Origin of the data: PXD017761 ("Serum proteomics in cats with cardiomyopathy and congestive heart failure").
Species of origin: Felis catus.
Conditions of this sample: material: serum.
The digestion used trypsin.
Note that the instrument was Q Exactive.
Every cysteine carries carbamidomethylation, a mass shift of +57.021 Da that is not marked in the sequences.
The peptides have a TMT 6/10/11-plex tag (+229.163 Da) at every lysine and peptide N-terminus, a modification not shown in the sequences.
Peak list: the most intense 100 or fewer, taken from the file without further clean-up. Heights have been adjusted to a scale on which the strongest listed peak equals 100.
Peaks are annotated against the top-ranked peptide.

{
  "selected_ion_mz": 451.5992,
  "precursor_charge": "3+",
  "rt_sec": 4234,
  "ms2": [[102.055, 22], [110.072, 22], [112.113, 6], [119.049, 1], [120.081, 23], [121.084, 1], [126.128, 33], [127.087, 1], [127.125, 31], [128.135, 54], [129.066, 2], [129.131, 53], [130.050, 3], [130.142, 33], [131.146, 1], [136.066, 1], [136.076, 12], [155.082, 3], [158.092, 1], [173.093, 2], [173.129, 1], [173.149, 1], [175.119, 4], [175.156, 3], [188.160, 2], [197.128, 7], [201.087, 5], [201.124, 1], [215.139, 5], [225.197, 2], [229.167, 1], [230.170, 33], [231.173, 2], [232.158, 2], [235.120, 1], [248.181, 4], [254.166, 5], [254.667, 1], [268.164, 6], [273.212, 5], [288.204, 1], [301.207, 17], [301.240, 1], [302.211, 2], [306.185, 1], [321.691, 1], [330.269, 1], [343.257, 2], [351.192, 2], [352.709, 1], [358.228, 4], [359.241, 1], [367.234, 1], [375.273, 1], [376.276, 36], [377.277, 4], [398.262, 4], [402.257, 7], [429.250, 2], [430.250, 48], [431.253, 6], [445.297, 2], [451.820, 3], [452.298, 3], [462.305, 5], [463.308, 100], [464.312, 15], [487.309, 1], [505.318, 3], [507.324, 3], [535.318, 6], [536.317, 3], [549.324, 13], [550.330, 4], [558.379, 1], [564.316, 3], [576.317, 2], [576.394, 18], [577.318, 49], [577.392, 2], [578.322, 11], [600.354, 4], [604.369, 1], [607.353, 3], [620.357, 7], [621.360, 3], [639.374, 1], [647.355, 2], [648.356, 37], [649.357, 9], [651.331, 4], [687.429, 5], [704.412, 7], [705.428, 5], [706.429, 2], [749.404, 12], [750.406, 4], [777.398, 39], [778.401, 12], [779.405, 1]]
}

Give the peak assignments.
463.308 is y2; 128.135 is reporter; 129.131 is reporter; 577.318 is b3; 430.250 is b2; 777.398 is b5; 648.356 is b4; 376.276 is y1; 126.128 is reporter; 130.142 is reporter; 230.170 is intact tag; 127.125 is reporter; 120.081 is F immonium; 102.055 is E immonium; 576.394 is y3; 301.207 is b1; 464.312 is y2 isotope; 549.324 is a3; 778.401 is b5 isotope; 749.404 is a5; 578.322 is b3 isotope; 649.357 is b4 isotope; 620.357 is a4; 402.257 is a2; 431.253 is b2 isotope; 705.428 is y4; 273.212 is a1; 687.429 is y4-H2O; 201.087 is internal-AE; 377.277 is y1 isotope; 550.330 is a3 isotope; 750.406 is a5 isotope; 621.360 is a4 isotope; 445.297 is y2-H2O; 302.211 is b1 isotope; 173.093 is internal-AE-CO; 231.173 is intact tag isotope; 577.392 is y3 isotope; 706.429 is y4 isotope; 232.158 is y2 2+; 121.084 is F immonium isotope; 173.129 is internal-IS-CO; 558.379 is y3-H2O; 779.405 is b5 2nd isotope; 201.124 is internal-IS; 131.146 is reporter

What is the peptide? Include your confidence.
1. AEFAEISK (confidence 0.99)

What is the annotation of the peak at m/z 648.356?
Assignment for m/z 648.356: b4, i.e. the first 4 residues (AEFA), charge 1+.

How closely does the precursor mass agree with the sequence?
A theoretical m/z of 451.5990 puts the error at +0.3 ppm.